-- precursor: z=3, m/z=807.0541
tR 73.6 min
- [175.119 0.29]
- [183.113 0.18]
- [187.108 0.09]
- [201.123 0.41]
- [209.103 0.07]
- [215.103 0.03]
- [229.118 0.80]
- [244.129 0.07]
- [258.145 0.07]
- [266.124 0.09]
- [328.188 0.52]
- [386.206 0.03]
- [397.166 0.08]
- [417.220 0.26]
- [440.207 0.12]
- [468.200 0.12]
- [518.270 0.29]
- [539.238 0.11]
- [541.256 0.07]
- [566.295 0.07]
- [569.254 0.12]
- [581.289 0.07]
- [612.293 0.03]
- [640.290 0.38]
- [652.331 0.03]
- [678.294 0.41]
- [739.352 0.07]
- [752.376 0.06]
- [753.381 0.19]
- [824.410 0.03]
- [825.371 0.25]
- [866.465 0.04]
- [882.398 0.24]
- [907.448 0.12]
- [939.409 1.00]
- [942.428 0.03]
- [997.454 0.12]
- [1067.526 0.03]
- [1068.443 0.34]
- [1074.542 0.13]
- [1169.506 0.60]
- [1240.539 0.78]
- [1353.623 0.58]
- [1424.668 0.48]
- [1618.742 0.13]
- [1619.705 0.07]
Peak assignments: 175.119 y1, 187.108 internal DV-CO, 201.123 a2, 209.103 internal HA, 215.103 internal DV, 229.118 b2, 244.129 internal TAA, 266.124 internal GHA, 328.188 b3, 397.166 internal AMGH, 417.220 y4, 518.270 y5, 678.294 y6, 825.371 y7, 882.398 y8, 939.409 y9, 942.428 b19-H2O++, 1068.443 y10, 1169.506 y11, 1240.539 y12, 1353.623 y13, 1424.668 y14, 1618.742 y16
ID: IDVVTAAMGHALATEGGFC[+57.0215]TGNAR
Match probability: 0.99
Competing matches: n/a
Formula: C101H163N31O34S2 | Calculated mass: 2418.1420 Da | Mass error: -0.6 ppm | Protein's organism: Arabidopsis thaliana | Stretches of unproven order: I1-D2, V4-M8, G9-H10, G21-A23

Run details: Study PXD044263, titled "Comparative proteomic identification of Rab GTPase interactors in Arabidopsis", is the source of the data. Derived from Arabidopsis thaliana. The study sought candidate interactors of post-Golgi Rab GTPases in Arabidopsis roots. GFP-tagged RAB-A5c, RAB-A2a and RAB-G3f were pulled down with anti-GFP beads from crosslinked microsomes, with untagged wild-type Col-0 plants as control, about three replicates per line. Interactor lists were ranked by comparing the proteomes. Sample conditions: strain: Col-0; material: roots; treatment: naphthyl acetic acid; dose: 5 µM; time: 3 days after treatment (17 days growth); medium: 0.3x Murashige and Skoog, 1% sucrose, liquid; extract: anti-GFP co-immunoprecipitation of crosslinked microsomes. Digestion enzyme: trypsin. What were the spectra measured on? Q Exactive.